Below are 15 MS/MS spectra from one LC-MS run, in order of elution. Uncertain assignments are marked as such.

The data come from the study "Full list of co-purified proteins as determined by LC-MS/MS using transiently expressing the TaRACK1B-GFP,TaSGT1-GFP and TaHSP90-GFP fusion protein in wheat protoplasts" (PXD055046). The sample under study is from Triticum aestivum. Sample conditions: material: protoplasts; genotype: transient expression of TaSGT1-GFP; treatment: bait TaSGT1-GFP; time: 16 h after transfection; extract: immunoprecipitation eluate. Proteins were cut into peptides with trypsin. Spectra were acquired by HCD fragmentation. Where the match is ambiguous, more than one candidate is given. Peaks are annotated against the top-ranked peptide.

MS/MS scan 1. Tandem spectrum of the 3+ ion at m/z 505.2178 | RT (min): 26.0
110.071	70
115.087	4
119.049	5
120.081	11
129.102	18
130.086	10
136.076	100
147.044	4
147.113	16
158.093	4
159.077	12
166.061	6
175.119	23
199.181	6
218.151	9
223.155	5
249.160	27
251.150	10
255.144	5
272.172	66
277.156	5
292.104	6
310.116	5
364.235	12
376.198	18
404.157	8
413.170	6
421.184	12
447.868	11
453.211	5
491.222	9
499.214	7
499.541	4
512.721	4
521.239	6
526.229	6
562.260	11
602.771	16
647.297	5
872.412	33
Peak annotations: -
Candidate: unknown

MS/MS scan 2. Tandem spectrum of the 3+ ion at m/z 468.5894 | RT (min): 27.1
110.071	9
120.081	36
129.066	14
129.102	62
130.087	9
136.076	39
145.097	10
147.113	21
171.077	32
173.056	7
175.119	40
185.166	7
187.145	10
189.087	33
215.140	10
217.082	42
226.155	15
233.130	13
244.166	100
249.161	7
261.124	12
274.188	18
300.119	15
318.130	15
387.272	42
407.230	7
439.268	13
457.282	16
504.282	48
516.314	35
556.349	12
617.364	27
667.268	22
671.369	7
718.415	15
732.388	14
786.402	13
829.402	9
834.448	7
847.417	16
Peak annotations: 175.119 [y1 +R] | 274.188 [y2 +V] | 387.272 [y3 +L] | 516.314 [y4 +E] | 617.364 [y5 +T] | 732.388 [y6 +D] | 847.417 [y7 +D] | 457.282 [b5] | 556.349 [b6 +V] | 671.369 [b7 +D] | 786.402 [b8 +D] | 829.402 [y7-H2O] | 439.268 [b5-H2O]
Candidate: KLGGTVDDTELVR at M+1 - high, 99%

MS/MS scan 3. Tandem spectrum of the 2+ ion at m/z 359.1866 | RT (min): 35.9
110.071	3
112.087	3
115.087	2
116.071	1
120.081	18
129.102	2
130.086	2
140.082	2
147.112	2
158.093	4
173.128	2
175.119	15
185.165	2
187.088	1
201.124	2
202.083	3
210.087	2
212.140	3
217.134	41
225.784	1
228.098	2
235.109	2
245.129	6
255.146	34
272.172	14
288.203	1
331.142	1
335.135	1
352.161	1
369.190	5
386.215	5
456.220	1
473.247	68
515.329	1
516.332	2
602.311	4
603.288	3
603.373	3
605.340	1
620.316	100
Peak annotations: 175.119 [y1 +R] | 272.172 [y2 +P] | 386.215 [y4 +GG] | 473.247 [y5 +S] | 620.316 [y6 +F] | 245.129 [b2 +PF] | 158.093 [y1-NH3] | 255.146 [y2-NH3] | 369.190 [y4-NH3] | 456.220 [y5-NH3] | 602.311 [y6-H2O] | 603.288 [y6-NH3] | 217.134 [a2] | 202.083 [int SGG] | 235.109 [int FS] | 112.087 [immonium R-NH3] | 120.081 [immonium F]
Candidate: PFSGGPR - high, 99%

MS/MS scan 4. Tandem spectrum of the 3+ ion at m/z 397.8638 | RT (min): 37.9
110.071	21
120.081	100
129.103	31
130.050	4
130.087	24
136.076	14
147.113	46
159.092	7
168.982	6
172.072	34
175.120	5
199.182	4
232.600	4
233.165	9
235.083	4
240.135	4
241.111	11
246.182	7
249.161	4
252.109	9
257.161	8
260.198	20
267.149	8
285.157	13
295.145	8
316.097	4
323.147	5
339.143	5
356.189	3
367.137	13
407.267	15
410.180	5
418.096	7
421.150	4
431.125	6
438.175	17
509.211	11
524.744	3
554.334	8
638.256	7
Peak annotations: 147.113 [y1 +K] | 260.198 [y2 +L] | 407.267 [y3 +F] | 554.334 [y4 +F] | 367.137 [b3 +N(deam)NH] | 438.175 [b4 +A] | 509.211 [b5 +A] | 638.256 [b6 +E] | 129.103 [y1-H2O] | 130.087 [y1-NH3] | 421.150 [b4-NH3] | 339.143 [a3] | 410.180 [a4] | 252.109 [int NH] | 267.149 [int FF-CO] | 295.145 [int FF] | 323.147 [int NHA] | 110.071 [immonium H] | 120.081 [immonium F]
Candidate: N(deam)NHAAEFFLK - low, 60%; NN(deam)HAAEFFLK - very low, 35%

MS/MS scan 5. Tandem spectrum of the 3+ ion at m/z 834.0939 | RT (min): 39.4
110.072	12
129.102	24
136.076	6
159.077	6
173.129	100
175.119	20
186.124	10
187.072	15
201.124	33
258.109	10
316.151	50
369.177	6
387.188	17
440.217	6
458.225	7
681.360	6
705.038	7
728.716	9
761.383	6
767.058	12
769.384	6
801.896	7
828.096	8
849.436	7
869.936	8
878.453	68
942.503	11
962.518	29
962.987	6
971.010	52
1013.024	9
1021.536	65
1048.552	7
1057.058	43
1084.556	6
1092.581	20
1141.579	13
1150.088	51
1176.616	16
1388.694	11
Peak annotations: 175.119 [y1 +R] | 849.436 [y6] | 962.518 [y7 +L] | 1176.616 [y9 +VD] | 1388.694 [y11 +PD] | 878.453 [y14²⁺ +PNR] | 942.503 [y15²⁺ +K] | 971.010 [y16²⁺ +G] | 1021.536 [y17²⁺ +T] | 1057.058 [y18²⁺ +A] | 1092.581 [y19²⁺ +A] | 728.716 [y19³⁺] | 1150.088 [y20²⁺ +D] | 767.058 [y20³⁺] | 201.124 [b2 +SL] | 316.151 [b3 +D] | 387.188 [b4 +A] | 458.225 [b5 +A] | 769.384 [b15²⁺] | 869.936 [y14-NH3²⁺] | 1013.024 [y17-NH3²⁺] | 1048.552 [y18-NH3²⁺] | 1141.579 [y20-NH3²⁺] | 369.177 [b4-H2O] | 440.217 [b5-H2O] | 173.129 [a2] | 828.096 [precursor-NH3³⁺] | 159.077 [int TG] | 186.124 [int GK] | 187.072 [int DA] | 258.109 [int DAA] | 110.072 [immonium H] | 136.076 [immonium Y]
Candidate: SLDAATGKPNRPDVDLFNHYLR at M+1 - high, 99%

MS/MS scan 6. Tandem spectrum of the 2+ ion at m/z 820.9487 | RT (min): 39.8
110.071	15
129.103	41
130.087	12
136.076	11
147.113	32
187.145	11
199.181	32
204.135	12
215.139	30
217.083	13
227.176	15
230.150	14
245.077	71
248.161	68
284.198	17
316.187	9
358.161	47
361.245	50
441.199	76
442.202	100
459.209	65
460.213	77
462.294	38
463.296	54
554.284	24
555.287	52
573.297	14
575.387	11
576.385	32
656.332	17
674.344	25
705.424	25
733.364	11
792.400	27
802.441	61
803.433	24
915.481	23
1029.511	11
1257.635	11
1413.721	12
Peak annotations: 147.113 [y1 +K] | 204.135 [y2 +G] | 915.481 [y8] | 1257.635 [y11 +DLN] | 1413.721 [y13 +GV] | 227.176 [b2 +II] | 284.198 [b3 +G] | 129.103 [y1-H2O] | 130.087 [y1-NH3] | 199.181 [a2]
Candidate: IIGVDLNPDKEELGK at M+1 - fairly high, 90%

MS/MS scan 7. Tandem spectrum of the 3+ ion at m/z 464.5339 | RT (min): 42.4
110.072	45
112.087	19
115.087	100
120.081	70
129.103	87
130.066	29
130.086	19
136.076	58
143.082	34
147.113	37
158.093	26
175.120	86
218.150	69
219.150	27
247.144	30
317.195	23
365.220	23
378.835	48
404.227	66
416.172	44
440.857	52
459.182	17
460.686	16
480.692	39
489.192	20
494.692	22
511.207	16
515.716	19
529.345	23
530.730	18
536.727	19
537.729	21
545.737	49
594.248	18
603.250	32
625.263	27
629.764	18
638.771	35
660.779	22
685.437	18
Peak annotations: 175.120 [y1 +R] | 317.195 [y3 +AA] | 404.227 [y4 +S] | 460.686 [y7²⁺ +YWE(ca)] | 511.207 [y8²⁺ +T] | 378.835 [y9³⁺ +L] | 625.263 [y10²⁺ +D] | 660.779 [y11²⁺ +A] | 440.857 [y11³⁺] | 143.082 [b2 +AA] | 158.093 [y1-NH3] | 115.087 [a2] | 112.087 [immonium R-NH3] | 136.076 [immonium Y]
Candidate: AADLTYWESAAR and a calcium ion in place of two protons (+37.947 Da), position not fixed by the fragments - fairly high, 90%

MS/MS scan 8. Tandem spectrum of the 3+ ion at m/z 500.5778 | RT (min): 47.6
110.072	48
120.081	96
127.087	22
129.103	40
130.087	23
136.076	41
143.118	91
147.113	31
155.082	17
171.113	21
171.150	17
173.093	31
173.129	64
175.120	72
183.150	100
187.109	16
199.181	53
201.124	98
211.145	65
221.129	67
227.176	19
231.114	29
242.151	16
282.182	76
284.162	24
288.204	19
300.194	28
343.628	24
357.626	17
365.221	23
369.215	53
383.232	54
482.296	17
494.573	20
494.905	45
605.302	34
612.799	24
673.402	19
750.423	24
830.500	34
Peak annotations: 175.120 [y1 +R] | 288.204 [y2 +L] | 673.402 [y6] | 612.799 [y11²⁺] | 494.573 [precursor-H2O³⁺] | 494.905 [precursor-NH3³⁺] | 120.081 [immonium F]
Candidate: QFAAEEISAQVLR with a calcium ion in place of two protons (+37.947 Da); the site is not settled - low, 40%; other - low, 60%

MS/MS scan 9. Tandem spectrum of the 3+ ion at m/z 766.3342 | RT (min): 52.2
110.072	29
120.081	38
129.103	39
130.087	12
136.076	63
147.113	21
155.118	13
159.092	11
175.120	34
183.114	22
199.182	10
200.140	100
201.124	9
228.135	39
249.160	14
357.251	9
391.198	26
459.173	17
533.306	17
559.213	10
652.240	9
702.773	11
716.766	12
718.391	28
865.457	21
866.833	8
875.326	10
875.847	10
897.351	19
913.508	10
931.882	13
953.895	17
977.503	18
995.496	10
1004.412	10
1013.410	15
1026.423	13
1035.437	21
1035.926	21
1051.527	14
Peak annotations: 175.120 [y1 +R] | 533.306 [y5] | 718.391 [y7 +GQ] | 865.457 [y8 +F] | 1051.527 [y10 +GE] | 897.351 [y16²⁺] | 953.895 [y17²⁺ +I] | 1035.437 [y18²⁺ +Y] | 228.135 [b2 +NL] | 391.198 [b3 +Y] | 1026.423 [y18-H2O²⁺] | 200.140 [a2] | 183.114 [int TV-H2O] | 201.124 [int TV] | 120.081 [immonium F] | 136.076 [immonium Y]
Candidate: NLYIMEDAEEGEFGQGTVTR plus a potassium ion in place of a proton (+37.956 Da), site not determined - low, 40%; other - low, 60%

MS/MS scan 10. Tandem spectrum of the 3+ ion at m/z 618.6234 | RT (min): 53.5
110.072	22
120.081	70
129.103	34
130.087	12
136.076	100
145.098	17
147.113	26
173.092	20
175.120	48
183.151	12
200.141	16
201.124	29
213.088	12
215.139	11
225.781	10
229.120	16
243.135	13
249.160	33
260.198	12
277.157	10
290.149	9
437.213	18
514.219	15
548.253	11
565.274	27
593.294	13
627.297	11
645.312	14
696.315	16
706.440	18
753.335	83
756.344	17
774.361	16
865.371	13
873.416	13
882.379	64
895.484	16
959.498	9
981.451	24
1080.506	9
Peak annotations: 175.120 [y1 +R] | 290.149 [y2 +D] | 437.213 [y3 +F] | 565.274 [y4 +Q] | 696.315 [y5 +M] | 753.335 [y6 +G] | 882.379 [y7 +E] | 981.451 [y8 +V] | 1080.506 [y9 +V] | 873.416 [b8] | 548.253 [y4-NH3] | 756.344 [b7-H2O] | 201.124 [int VE-CO] | 229.120 [int VE] | 249.160 [int LY-CO] | 277.157 [int LY] | 120.081 [immonium F] | 136.076 [immonium Y]
Candidate: S(-h2o)AENNLYVVEGMQFDR - low, 60%; SAE(-h2o)NNLYVVEGMQFDR - very low, 25%; other - very low, 15%

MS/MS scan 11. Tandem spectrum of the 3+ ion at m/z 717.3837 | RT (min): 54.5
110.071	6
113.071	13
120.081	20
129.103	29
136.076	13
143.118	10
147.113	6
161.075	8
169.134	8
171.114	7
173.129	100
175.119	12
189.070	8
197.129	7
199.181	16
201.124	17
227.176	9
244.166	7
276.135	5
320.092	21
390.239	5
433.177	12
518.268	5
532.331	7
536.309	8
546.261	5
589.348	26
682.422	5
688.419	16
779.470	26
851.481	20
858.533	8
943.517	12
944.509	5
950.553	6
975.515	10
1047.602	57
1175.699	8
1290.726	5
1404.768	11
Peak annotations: 175.119 [y1 +R] | 532.331 [y4 +PFL] | 589.348 [y5 +G] | 688.419 [y6 +V] | 851.481 [y7 +Y] | 950.553 [y8 +V] | 1047.602 [y9 +P] | 1175.699 [y10 +K] | 1290.726 [y11 +D] | 1404.768 [y12 +N] | 975.515 [y17²⁺] | 201.124 [b2 +SL] | 943.517 [y17-CH4SO²⁺] | 173.129 [a2] | 169.134 [int PV-CO] | 197.129 [int PV] | 199.181 [int LI-CO] | 227.176 [int LI] | 320.092 [int N(deam)GM(ox)] | 433.177 [int LN(deam)GM(ox)] | 120.081 [immonium F] | 136.076 [immonium Y]
Candidate: SLN(deam)GM(ox)LINDKPVYVGPFLR - fairly high, 90%

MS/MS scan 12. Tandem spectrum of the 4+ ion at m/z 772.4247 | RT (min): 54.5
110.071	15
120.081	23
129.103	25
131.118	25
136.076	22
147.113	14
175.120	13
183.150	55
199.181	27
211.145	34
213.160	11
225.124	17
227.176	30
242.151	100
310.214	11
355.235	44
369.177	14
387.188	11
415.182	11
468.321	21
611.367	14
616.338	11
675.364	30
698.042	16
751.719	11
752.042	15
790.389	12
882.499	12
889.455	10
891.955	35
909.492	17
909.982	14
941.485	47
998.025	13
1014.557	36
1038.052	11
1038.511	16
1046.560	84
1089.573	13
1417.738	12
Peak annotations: 147.113 [y1 +K] | 675.364 [y5] | 790.389 [y6 +D] | 889.455 [y7 +V] | 1089.573 [y9 +SI] | 891.955 [y15²⁺] | 941.485 [y16²⁺ +V] | 998.025 [y17²⁺ +I] | 1046.560 [y18²⁺ +P] | 698.042 [y18³⁺] | 242.151 [b2 +LQ] | 355.235 [b3 +I] | 468.321 [b4 +I] | 882.499 [b8] | 129.103 [y1-H2O] | 611.367 [y5-CH4SO] | 387.188 [y6-NH3²⁺] | 909.492 [y16-CH4SO²⁺] | 1014.557 [y18-CH4SO²⁺] | 1038.052 [y18-NH3²⁺] | 225.124 [b2-NH3] | 183.150 [int IP-CO] | 199.181 [int II-CO] | 211.145 [int IP] | 213.160 [int IV] | 227.176 [int II] | 310.214 [int PIV] | 415.182 [int LEN(deam)G] | 110.071 [immonium H]
Candidate: LQIILEN(deam)GIPIVSNQVQHSIVDM(ox)RPQK - medium, 70%; LQIILENGIPIVSNQVQHSIVDM(ox)RPQK at M+1 - very low, 20%

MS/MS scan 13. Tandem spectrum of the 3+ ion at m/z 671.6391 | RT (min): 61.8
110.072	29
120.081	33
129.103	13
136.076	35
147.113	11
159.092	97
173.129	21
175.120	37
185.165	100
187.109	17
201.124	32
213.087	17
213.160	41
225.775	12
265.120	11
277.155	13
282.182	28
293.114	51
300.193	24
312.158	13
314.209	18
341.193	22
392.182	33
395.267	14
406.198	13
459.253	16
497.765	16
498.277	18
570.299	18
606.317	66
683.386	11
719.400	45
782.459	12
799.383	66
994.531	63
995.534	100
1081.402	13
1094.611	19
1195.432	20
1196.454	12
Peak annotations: 175.120 [y1 +R] | 459.253 [y3 +FH] | 606.317 [y4 +F] | 719.400 [y5 +I] | 799.383 [y13²⁺] | 1081.402 [b10] | 110.072 [immonium H] | 120.081 [immonium F] | 159.092 [immonium W]
Candidate: DGGWPTWGSDNVIFFHR with a sodium ion in place of a proton (+21.982 Da) (unlocalised) - low, 40%; other - low, 60%

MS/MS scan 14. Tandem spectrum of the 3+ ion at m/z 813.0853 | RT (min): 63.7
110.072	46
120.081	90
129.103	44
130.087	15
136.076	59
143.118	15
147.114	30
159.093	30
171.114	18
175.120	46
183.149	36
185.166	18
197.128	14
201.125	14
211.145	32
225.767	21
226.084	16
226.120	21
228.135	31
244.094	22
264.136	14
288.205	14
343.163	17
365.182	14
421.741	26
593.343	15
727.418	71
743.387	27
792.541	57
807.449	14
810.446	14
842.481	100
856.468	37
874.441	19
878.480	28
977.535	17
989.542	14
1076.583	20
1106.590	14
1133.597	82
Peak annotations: 175.120 [y1 +R] | 593.343 [y5] | 807.449 [y7 +DV] | 878.480 [y8 +A] | 977.535 [y9 +V] | 1106.590 [y10 +E] | 743.387 [b7] | 856.468 [b8 +L] | 343.163 [int GGDL] | 120.081 [immonium F]
Candidate: RPLFGGDLPM(ox)TEEVADVLGTFR at M+1 - fairly high, 85%; other - very low, 15%

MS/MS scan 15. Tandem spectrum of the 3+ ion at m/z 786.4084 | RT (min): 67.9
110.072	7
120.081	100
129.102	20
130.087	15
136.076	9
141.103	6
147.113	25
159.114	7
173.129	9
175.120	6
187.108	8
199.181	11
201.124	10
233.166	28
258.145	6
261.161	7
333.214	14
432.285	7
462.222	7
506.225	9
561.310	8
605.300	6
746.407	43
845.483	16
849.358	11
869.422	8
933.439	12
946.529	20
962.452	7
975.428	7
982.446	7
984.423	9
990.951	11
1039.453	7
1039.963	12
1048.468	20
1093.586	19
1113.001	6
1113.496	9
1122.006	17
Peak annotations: 147.113 [y1 +K] | 333.214 [y3 +SV] | 432.285 [y4 +V] | 746.407 [y7 +GQE] | 845.483 [y8 +V] | 946.529 [y9 +T] | 1093.586 [y10 +F] | 187.108 [b2 +VS] | 506.225 [b5 +DGF] | 605.300 [b6 +V] | 849.358 [b8 +ED] | 962.452 [b9 +I] | 129.102 [y1-H2O] | 130.087 [y1-NH3] | 159.114 [a2] | 173.129 [int IS-CO] | 201.124 [int IS] | 233.166 [int LF-CO] | 258.145 [int TVG] | 261.161 [int LF] | 120.081 [immonium F]
Candidate: VSDGFVEDISTLFTVGQEVSVK at M+1 - fairly high, 90%
Organism: Triticum aestivum